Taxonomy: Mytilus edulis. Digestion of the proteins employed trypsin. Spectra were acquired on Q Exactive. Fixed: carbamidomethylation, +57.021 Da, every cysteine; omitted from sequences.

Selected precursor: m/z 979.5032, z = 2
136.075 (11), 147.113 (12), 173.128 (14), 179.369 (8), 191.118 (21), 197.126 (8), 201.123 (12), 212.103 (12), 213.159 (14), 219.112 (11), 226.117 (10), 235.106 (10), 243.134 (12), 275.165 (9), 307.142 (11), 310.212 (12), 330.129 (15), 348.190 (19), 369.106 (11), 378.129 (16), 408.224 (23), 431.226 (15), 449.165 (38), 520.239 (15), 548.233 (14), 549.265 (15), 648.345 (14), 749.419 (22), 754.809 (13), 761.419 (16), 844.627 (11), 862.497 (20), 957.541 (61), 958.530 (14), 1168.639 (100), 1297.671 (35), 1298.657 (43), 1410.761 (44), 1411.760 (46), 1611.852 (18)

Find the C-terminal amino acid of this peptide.
K (lysine).

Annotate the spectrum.
y1 +K 147.113
y2 +C 307.142
y4 +EL 549.265
y6 +LV 761.419
y8 +PV 957.541
y10 +PN 1168.639
y11 +E 1297.671
y12 +L 1410.761
b2 +AF 219.112
b4 +DD 449.165
b5 +V 548.233
a2 191.118
a5 520.239
internal-PV 197.126
internal-PN 212.103
internal-VL 213.159
internal-LE 243.134
internal-PVL 310.212
internal-DDV 330.129
internal-FDD 378.129
internal-PNPV 408.224
y12 isotope 1411.760

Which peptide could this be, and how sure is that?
{"AFDDVLEPNPVLVELCK": "99%"}

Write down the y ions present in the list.
y1, y2, y4, y6, y8, y10, y11 and y12.

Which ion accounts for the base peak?
At m/z 1168.639 the ion is y10, which denotes the last 10 residues (PNPVLVELCK), charge 1+.

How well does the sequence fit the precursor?
m/z (calc) = 979.5006; error = +2.6 ppm.